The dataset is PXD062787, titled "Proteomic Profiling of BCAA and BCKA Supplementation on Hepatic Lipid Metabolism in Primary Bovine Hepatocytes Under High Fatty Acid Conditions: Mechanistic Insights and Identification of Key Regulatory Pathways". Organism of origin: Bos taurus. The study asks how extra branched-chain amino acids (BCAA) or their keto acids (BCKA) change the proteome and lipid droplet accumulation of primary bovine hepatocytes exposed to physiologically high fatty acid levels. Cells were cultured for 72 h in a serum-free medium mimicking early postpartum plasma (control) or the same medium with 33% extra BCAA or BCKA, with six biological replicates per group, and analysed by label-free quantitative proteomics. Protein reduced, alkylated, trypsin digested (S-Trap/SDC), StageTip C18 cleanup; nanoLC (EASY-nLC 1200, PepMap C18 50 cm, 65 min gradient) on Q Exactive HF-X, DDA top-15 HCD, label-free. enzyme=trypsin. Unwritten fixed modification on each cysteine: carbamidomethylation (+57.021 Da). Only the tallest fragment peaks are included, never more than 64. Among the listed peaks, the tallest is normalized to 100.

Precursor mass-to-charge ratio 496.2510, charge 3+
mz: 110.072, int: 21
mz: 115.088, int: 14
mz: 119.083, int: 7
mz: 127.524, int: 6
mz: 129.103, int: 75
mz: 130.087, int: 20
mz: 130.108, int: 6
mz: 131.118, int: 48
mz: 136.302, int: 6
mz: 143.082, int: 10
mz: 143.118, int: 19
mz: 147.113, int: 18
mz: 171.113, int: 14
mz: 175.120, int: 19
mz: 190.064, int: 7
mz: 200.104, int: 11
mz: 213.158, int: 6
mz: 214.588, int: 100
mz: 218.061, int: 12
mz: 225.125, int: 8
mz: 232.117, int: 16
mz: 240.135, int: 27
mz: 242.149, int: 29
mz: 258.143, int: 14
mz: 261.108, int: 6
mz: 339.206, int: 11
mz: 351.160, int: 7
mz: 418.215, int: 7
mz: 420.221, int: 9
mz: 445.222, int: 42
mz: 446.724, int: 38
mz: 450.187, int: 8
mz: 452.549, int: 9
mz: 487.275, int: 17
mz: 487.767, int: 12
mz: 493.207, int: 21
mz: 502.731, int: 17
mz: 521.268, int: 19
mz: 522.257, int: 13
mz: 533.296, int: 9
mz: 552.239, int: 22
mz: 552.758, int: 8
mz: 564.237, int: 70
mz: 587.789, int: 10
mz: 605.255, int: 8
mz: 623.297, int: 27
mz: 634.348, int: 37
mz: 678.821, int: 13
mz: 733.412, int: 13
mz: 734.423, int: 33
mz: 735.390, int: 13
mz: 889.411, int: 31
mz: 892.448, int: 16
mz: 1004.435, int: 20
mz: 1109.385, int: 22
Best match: LQAAVDGPSDKKEE (strong)
PTMs: none; Explained intensity: 20%; From protein: B-cell receptor-associated protein (BCAP31, Q5E9F1); Position in protein: 232-245; Measured neutral mass: 1485.731 Da; Order taken from the database: L1-Q2, A4-V5, G7-D10, K11-E14
Annotated peaks: 533.296 y4+; 889.411 y8+; 445.222 y8++; 1004.435 y9+; 502.731 y9++; 587.789 y11++; 623.297 y12++; 242.149 b2+; 258.143 y4-H2O++; 678.821 y13-NH3++; 225.125 b2-NH3+